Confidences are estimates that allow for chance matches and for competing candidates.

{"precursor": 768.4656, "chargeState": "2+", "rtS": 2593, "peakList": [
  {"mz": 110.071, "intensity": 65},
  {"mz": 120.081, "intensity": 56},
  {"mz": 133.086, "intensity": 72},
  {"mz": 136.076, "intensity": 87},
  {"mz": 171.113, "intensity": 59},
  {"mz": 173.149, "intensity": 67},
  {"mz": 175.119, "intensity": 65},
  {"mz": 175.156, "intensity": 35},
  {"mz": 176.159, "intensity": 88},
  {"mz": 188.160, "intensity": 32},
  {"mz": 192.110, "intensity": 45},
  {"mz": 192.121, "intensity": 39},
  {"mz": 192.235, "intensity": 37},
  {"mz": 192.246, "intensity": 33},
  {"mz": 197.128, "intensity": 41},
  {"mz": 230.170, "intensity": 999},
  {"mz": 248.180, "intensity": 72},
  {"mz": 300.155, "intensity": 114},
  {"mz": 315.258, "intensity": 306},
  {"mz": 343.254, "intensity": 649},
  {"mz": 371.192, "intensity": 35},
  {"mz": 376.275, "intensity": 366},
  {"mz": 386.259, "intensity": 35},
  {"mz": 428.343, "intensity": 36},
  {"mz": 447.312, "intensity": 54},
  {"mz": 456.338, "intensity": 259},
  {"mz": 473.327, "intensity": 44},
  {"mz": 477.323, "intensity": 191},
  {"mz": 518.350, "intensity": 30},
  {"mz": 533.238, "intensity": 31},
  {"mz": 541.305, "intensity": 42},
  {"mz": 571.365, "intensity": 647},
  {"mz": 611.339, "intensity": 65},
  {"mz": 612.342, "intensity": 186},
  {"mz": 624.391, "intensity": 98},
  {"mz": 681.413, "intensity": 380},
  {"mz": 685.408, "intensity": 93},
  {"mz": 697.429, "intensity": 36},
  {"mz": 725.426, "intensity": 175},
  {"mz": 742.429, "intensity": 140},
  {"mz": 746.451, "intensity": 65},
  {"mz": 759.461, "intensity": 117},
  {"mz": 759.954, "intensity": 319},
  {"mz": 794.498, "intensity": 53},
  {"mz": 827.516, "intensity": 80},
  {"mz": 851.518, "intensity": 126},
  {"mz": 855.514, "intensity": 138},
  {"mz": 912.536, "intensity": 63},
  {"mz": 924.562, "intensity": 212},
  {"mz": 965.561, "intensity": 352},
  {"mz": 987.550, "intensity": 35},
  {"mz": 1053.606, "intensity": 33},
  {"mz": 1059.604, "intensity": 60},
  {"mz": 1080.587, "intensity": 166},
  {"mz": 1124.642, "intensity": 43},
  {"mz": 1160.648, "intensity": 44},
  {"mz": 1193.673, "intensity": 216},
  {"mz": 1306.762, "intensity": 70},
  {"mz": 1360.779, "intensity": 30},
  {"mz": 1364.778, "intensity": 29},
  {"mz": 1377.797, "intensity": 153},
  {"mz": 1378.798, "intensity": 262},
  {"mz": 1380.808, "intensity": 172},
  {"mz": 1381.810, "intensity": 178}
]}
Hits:
1) [TMT6plex]-IIDNGIGFTK[TMT6plex] [0.99]
Modified residues: a TMT 6/10/11-plex tag on the N-terminus and a TMT 6/10/11-plex tag on K10
Calculated mass: 1534.9125 Da
Error: +2.7 ppm
Intensity explained: 67%
Bond coverage: 9 of 9
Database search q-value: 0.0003
Source protein: Histidine kinase-, DNA gyrase B-, and HSP90-like ATPase (E8L03_11390, A0ABX6NH80)
Species: Oceanidesulfovibrio marinus
Explained peaks: 120.081 [F immonium], 171.113 [internal GI], 230.170 [cleaved tag], 315.258 [a_1], 343.254 [b_1], 376.275 [y_1], 428.343 [a_2], 456.338 [b_2], 477.323 [y_2], 571.365 [b_3], 624.391 [y_3], 681.413 [y_4], 685.408 [b_4], 742.429 [b_5], 759.461 [prec-H2O^2+], 759.954 [prec-NH3^2+], 794.498 [y_5], 827.516 [a_6], 851.518 [y_6], 855.514 [b_6], 912.536 [b_7], 965.561 [y_7], 1059.604 [b_8], 1080.587 [y_8], 1160.648 [b_9], 1193.673 [y_9]

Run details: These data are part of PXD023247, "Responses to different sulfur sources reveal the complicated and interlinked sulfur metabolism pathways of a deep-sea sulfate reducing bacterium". The sample analysed here came from Oceanidesulfovibrio marinus. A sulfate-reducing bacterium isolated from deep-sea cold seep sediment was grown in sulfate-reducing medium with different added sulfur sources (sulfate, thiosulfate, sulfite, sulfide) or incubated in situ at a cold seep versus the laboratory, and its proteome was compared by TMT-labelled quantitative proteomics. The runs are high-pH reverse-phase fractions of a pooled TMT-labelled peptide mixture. Conditions of this sample: run type: fraction series; strain: CS1; material: cells. enzyme=trypsin. The instrument in this experiment was Q Exactive Plus; ions were fragmented by HCD.